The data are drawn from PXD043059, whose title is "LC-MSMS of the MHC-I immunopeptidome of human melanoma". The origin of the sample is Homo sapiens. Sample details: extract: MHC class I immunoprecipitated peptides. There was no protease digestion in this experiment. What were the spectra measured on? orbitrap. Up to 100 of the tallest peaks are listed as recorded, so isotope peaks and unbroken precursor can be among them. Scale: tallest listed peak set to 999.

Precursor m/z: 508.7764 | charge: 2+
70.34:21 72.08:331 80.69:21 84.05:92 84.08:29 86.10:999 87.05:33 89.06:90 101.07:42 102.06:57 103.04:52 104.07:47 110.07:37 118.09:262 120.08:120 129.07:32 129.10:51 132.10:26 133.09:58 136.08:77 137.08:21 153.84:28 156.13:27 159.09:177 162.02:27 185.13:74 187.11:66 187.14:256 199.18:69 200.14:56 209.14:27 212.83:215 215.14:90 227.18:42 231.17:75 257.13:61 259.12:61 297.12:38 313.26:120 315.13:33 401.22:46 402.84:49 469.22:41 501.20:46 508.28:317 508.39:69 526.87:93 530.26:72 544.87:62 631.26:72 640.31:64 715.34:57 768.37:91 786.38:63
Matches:
#1 TLWEGQALV (confidence 0.99)
Modifications: none; Elemental formula: C47H73N11O14; Calculated monoisotopic mass: 1015.5338 Da; Share of listed intensity explained: 56%; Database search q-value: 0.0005; From protein: Tectonin beta-propeller repeat-containing protein 1 (TECPR1, Q7Z6L1); Residues: 259-267
Fragment assignments:
Imm-V: 72.08
Imm-E-H2O: 84.05
Imm-L/I: 86.10
Imm-Q: 101.07
Imm-E: 102.06
y1: 118.09
Imm-W: 159.09
int. AL: 185.13
a2: 187.14
b2: 215.14
y2: 231.17
int. GQA: 257.13
int. EGQ-H2O: 297.12
int. EGQ: 315.13
b3: 401.22
b4: 530.26
b6: 715.34
b7-H2O: 768.37
b7: 786.38